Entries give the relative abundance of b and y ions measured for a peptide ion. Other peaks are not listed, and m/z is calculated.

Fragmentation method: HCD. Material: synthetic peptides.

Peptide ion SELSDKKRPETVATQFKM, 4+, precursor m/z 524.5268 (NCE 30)
150.058  247 y1
217.082  752 b2
277.144  54 y4++
278.153  311 y2
327.668  172 y5++
330.166  97 b3
363.186  43 y6++
417.198  21 b4
424.558  75 b11+++
425.222  548 y3
457.581  97 b12+++
472.762  21 b8++
481.260  97 b13+++
514.942  129 b14+++
521.288  86 b9++
521.961  183 y13+++
532.225  54 b5
553.280  376 y4
560.303  21 y14+++
585.809  64 b10++
589.314  140 y15+++
627.008  784 y16+++
636.333  655 b11++
649.350  86 b17+++
654.328  526 y5
670.023  97 y17+++
685.867  999 b12++
718.390  54 y12++
721.386  956 b13++
725.365  290 y6
771.910  193 b14++
782.437  32 y13++
835.939  107 b15++
883.467  21 y15++
909.473  43 b16++

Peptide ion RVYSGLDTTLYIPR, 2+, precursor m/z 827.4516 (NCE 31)
175.119  210 y1
256.177  40 b2
272.172  420 y2
385.256  70 y3
419.240  20 b3
497.254  50 b9++
548.319  110 y4
553.796  40 b10++
635.327  50 b11++
661.403  40 y5
762.451  40 y6
791.405  979 b7
863.499  999 y7
892.452  40 b8
978.525  70 y8
993.500  140 b9
1106.584  210 b10
1148.631  80 y10
1235.663  100 y11
1269.647  290 b11
1382.731  310 b12
1398.726  140 y12
1497.795  260 y13

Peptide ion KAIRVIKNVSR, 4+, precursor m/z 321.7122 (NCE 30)
175.119  420 y1
181.113  20 y3++
200.139  20 b2
262.151  999 y2
284.700  40 b5++
302.182  40 y5++
361.219  729 y3
385.916  170 y10+++
408.259  20 y7++
475.262  509 y4
486.309  40 y8++
542.851  40 y9++
568.393  20 b5
603.357  90 y5
681.477  270 b6